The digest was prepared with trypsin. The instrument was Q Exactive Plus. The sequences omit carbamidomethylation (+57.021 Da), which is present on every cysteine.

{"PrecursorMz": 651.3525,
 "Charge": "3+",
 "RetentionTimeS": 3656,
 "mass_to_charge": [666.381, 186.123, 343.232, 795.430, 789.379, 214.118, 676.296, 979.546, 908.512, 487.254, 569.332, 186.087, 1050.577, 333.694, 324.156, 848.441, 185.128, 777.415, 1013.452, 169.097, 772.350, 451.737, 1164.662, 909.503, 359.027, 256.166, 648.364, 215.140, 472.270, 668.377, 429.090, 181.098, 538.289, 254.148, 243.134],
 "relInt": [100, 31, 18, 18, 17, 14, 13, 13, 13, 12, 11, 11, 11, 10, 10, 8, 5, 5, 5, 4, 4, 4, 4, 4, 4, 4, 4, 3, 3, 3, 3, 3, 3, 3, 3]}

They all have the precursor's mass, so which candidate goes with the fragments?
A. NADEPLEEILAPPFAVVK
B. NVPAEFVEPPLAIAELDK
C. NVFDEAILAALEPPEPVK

C, namely NVFDEAILAALEPPEPVK.

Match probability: 99%
Peak assignments:
343.232	y3
472.270	y4
569.332	y5
666.381	y6
333.694	y6(2+)
795.430	y7
908.512	y8
979.546	y9
1050.577	y10
214.118	b2
676.296	b6
789.379	b7
648.364	y6-18
777.415	y7-18
772.350	b7-17
186.123	a2
185.128	internal-AI
215.140	internal-LE-28
243.134	internal-LE
256.166	internal-LAA
324.156	internal-EPP